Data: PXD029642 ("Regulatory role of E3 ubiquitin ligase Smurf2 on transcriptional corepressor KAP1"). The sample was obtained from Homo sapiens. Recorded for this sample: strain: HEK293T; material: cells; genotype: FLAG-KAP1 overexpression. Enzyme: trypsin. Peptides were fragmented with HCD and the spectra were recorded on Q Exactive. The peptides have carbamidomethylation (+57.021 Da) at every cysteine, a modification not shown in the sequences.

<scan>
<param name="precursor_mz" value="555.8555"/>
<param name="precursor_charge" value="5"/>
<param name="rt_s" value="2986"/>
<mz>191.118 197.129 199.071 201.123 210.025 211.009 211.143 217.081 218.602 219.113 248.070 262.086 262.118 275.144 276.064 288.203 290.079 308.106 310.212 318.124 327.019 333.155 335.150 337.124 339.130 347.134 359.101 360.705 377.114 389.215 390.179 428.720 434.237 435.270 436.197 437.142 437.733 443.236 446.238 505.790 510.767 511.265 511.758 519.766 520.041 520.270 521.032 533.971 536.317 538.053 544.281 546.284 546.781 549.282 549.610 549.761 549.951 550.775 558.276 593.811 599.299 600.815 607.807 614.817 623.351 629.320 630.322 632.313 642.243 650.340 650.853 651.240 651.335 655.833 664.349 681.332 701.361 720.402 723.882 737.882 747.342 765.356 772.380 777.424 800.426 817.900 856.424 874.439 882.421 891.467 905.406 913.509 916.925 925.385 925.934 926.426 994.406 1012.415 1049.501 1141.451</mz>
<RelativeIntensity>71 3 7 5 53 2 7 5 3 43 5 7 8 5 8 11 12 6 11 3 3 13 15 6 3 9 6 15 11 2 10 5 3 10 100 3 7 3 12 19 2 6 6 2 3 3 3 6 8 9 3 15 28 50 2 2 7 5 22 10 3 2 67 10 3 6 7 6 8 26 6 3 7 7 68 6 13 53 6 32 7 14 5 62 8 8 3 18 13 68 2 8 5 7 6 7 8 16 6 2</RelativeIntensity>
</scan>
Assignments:
m/z 335.150: y2 +CR
m/z 436.197: y3 +T
m/z 218.602: y3++
m/z 549.282: y4 +L
m/z 275.144: y4++
m/z 765.356: y6 +DT
m/z 925.385: y7 +C
m/z 1012.415: y8 +S
m/z 1141.451: y9 +E
m/z 905.406: b7
m/z 558.276: b9++ +PL
m/z 607.807: b10++ +V
m/z 664.349: b11++ +L
m/z 443.236: b11+++
m/z 737.882: b12++ +F
m/z 817.900: b13++ +C
m/z 882.421: b14++ +E
m/z 925.934: b15++ +S
m/z 318.124: y2-NH3
m/z 632.313: y5-H2O
m/z 747.342: y6-H2O
m/z 994.406: y8-H2O
m/z 642.243: y10-H2O++
m/z 549.761: b9-NH3++
m/z 599.299: b10-NH3++
m/z 655.833: b11-NH3++
m/z 916.925: b15-H2O++
m/z 310.212: internal-PLV
m/z 359.101: internal-CES-H2O
m/z 377.114: internal-CES
Putative IDs:
- CNVHKHEPLVLFCESCDTLTCR, high
Elemental formula: C115H183N35O37S4
Calculated monoisotopic mass: 2774.2397 Da
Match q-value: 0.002
Protein: Transcription intermediary factor 1-beta (TRIM28, Q13263)
Species: Homo sapiens
Observed mass: 2774.241 Da
Peptide ends: one end was not made by the enzyme